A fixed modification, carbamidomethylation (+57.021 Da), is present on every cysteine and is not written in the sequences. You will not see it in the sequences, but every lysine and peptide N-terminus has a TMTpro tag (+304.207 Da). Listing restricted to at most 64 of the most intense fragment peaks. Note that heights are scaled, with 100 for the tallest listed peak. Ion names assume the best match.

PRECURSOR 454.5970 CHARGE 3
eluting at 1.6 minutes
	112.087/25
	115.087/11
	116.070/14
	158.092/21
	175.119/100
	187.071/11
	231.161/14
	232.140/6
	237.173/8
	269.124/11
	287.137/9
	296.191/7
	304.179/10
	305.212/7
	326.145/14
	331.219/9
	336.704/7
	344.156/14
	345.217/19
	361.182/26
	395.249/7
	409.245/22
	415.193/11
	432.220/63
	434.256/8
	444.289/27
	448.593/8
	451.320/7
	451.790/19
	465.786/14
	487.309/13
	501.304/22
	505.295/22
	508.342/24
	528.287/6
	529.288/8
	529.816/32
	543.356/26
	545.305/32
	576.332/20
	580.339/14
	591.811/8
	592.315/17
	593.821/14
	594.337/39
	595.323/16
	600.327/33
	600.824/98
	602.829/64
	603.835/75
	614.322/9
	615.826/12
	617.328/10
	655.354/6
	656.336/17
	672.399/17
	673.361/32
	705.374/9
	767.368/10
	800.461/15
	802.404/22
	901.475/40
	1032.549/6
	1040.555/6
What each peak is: y1+ at 175.12, y3+ at 361.18, y4+ at 432.22, y5+ at 545.31, y6+ at 673.36, y7+ at 802.40, y8+ at 901.48, b1++ at 231.16, b3++ at 345.22, b4++ at 409.25, b5++ at 465.79, b6++ at 501.30, b7++ at 529.82, b8++ at 594.34, y1-NH3+ at 158.09, y2-NH3+ at 287.14, y3-NH3+ at 344.16, y4-NH3+ at 415.19, y6-H2O+ at 655.35, y6-NH3+ at 656.34, b2-NH3+ at 543.36, b3-NH3+ at 672.40, b3-NH3++ at 336.70, b4-NH3+ at 800.46, p-H2O+++ at 448.59, int. GE at 187.07, imm R-NH3 at 112.09, whole tag at 305.21
Potential peptides:
* RVEQLAGER (99%)
Modified residues: only the fixed ones
Bonds covered: 8 of 8
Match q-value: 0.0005
Source protein: UDP-N-acetylhexosamine pyrophosphorylase-like protein 1 (UAP1L1, Q3KQV9)
Position in protein: 148-156
Taxon: Homo sapiens
Precursor neutral mass: 1360.769 Da
Residues whose order the peaks leave open: none

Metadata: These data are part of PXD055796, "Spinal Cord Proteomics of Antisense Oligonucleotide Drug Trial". Derived from Homo sapiens. Experimental condition: run type: fraction series; material: spinal cord tissue; extract: high-pH reversed-phase peptide fraction; fraction: 60. For digestion, trypsin was used. Fragmentation: HCD; instrument: Orbitrap Astral.